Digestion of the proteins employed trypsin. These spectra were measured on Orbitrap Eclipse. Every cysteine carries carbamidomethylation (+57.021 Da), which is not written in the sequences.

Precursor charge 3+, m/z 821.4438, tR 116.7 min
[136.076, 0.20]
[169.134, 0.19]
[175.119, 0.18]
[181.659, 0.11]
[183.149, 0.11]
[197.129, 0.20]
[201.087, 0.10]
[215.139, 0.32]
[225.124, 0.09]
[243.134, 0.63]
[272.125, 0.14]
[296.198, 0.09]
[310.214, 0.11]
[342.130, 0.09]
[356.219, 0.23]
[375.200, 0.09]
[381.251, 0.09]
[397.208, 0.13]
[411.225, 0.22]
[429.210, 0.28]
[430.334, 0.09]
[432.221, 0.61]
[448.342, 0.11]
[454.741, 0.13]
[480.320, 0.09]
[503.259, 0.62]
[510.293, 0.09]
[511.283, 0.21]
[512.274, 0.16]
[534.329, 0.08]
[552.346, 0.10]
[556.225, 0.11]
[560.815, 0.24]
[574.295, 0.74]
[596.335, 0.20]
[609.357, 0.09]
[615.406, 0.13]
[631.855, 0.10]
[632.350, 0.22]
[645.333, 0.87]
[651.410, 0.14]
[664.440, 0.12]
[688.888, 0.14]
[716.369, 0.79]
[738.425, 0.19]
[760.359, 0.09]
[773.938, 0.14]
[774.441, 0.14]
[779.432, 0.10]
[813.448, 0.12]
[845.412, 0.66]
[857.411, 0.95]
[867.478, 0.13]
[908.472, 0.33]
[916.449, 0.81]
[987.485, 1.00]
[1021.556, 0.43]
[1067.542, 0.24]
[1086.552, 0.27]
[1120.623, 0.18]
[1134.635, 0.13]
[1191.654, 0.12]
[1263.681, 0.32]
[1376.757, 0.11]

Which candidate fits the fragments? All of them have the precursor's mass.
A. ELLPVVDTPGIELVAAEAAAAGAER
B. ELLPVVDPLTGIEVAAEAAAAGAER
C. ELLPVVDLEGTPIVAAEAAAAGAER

The peptide is ELLPVVDTPGIELVAAEAAAAGAER (A). The matched b and y ions number 20 for A, 17 for B and 17 for C.

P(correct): 99%
Annotation: 169.134 is int. PV-CO, 175.119 is y1, 197.129 is int. PV, 201.087 is int. AE, 215.139 is a2, 225.124 is b2-H2O, 243.134 is b2, 272.125 is int. AAE, 296.198 is int. PVV, 310.214 is int. LPV, 356.219 is b3, 375.200 is y3, 397.208 is int. PGIE, 411.225 is int. PVVD, 432.221 is y4, 503.259 is y5, 510.293 is int. PGIEL, 512.274 is int. PVVDT, 534.329 is b5-H2O, 552.346 is b5, 574.295 is y6, 609.357 is int. PGIELV, 645.333 is y7, 651.410 is b6, 716.369 is y8, 845.412 is y9, 867.478 is b8, 916.449 is y10, 987.485 is y11, 1021.556 is b10, 1086.552 is y12, 1134.635 is b11, 1263.681 is b12, 1376.757 is b13
Likely co-fragmented peptide: LGIPVIAILDTNCDPDEVDYPIPGNDDAIR (4+), giving 381.251 is b4, 480.320 is b5, 664.440 is b7, 760.359 is y7, 857.411 is y8, 1067.542 is y10